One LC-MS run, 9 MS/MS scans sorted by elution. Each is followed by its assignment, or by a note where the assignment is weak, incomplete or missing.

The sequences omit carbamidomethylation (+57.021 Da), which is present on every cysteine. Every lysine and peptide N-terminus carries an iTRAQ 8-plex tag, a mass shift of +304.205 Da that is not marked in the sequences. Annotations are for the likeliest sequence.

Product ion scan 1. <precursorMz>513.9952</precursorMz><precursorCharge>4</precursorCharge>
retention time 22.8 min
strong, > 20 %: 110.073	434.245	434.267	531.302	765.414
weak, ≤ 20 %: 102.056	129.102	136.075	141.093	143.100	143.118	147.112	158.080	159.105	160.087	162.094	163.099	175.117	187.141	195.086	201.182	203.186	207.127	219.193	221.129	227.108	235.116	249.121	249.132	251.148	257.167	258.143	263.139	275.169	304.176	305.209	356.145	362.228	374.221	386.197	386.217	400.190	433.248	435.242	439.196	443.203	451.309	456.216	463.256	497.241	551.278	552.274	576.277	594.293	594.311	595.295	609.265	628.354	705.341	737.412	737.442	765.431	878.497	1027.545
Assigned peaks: 175.117 [y_1], 400.190 [y_6++], 110.073 [immonium H]
Call: CGSGTGGHHVNGRCHR (0.50)

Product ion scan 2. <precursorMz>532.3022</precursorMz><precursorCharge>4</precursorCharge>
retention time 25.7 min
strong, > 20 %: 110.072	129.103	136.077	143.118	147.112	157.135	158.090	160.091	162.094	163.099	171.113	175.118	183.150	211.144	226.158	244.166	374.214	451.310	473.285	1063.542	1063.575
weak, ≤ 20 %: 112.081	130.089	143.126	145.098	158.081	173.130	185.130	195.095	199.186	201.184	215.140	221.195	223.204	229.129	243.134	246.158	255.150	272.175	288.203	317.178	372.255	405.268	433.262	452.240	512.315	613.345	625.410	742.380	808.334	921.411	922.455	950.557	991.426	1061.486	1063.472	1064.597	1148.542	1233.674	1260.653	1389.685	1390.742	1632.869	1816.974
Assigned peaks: 175.118 [y_1], 246.158 [y_2], 374.214 [y_4], 433.262 [b_10+++], 158.090 [y_1-NH3], 229.129 [y_2-NH3], 405.268 [a_2]
Call: GADARPLGVRAGGGGRGAAR (0.35)

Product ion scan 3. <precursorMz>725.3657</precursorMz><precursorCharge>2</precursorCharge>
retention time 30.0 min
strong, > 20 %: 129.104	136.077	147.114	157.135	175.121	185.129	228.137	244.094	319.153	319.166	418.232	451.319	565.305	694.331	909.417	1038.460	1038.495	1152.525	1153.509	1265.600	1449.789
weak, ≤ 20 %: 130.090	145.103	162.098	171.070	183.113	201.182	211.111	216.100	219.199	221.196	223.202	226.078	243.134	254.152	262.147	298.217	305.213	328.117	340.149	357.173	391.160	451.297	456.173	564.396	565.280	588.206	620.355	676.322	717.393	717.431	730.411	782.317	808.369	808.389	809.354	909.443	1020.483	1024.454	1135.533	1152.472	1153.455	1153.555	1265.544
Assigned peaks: -
Call: no reliable match

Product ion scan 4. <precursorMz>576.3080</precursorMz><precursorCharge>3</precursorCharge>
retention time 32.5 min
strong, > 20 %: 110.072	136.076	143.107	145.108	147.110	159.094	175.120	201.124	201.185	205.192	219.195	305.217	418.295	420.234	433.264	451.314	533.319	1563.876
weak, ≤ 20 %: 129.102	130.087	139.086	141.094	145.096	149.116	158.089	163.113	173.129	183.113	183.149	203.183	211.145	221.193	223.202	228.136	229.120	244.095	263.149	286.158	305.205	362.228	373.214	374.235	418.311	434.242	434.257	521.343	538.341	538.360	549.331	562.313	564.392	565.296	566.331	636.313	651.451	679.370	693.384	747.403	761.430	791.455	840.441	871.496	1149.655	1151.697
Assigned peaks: -
Call: unknown

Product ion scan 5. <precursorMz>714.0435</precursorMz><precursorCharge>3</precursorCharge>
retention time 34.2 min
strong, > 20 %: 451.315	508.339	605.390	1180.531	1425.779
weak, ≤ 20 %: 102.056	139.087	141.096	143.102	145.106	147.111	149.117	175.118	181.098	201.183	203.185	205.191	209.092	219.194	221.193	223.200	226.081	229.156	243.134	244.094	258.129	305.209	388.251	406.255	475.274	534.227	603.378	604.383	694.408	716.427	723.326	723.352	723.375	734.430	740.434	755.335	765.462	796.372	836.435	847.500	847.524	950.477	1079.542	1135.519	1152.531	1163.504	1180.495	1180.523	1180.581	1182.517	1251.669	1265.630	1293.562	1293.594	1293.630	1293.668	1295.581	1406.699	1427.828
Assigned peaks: -
Call: no peptide assigned

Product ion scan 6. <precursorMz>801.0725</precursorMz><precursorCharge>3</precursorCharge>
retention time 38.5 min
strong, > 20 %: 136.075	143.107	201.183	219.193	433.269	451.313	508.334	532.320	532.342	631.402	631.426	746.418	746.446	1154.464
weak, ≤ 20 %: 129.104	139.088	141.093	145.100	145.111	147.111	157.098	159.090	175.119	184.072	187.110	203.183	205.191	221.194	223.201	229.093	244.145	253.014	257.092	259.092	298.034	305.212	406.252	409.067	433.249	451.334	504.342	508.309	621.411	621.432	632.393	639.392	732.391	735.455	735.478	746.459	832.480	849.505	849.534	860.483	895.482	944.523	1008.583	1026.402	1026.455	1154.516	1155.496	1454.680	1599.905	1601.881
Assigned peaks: -
Call: no reliable match

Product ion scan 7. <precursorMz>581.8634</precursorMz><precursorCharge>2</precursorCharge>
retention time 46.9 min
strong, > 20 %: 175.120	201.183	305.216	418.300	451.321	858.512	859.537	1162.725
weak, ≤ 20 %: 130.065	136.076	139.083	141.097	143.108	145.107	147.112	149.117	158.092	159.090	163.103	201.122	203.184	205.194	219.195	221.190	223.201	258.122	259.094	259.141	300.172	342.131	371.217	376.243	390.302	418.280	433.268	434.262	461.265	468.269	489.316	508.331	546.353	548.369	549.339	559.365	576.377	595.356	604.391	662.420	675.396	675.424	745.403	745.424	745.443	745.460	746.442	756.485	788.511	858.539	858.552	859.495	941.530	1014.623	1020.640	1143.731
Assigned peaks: 175.120 [y_1], 559.365 [y_5], 745.443 [y_6], 418.300 [b_1], 604.391 [b_2], 675.424 [b_3], 788.511 [b_4], 158.092 [y_1-NH3], 259.141 [y_2-NH3], 390.302 [a_1], 576.377 [a_2], 159.090 [immonium W], 305.216 [cleaved tag]
Call: LWALVTR (0.70)

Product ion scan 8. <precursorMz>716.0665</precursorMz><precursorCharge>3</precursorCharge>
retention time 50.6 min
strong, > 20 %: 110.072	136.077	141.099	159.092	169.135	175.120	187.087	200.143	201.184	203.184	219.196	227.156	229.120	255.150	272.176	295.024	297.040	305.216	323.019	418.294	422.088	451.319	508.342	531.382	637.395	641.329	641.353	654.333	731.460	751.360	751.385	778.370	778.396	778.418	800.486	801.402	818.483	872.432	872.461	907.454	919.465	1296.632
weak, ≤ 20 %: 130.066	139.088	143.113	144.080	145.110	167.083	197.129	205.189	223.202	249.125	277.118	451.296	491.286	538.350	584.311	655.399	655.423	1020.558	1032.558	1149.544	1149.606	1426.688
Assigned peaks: -
Call: none found

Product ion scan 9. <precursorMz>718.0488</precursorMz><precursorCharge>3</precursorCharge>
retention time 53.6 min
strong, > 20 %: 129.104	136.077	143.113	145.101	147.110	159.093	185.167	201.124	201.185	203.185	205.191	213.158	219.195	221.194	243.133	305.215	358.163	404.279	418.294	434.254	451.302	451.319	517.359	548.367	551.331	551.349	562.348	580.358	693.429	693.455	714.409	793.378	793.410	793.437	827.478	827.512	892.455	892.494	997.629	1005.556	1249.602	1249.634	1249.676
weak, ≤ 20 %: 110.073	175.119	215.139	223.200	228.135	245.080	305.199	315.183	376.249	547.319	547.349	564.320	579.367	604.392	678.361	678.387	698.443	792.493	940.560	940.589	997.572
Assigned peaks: -
Call: unidentified

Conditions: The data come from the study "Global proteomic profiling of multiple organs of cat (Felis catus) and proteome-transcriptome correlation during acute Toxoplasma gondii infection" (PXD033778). Derived from Felis catus. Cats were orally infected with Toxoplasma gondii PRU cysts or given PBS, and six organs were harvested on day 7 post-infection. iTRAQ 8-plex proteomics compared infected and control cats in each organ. Experimental condition: time: 7 days post-infection. Cleavage enzyme: trypsin. Measurements were performed with TripleTOF 5600 as the instrument.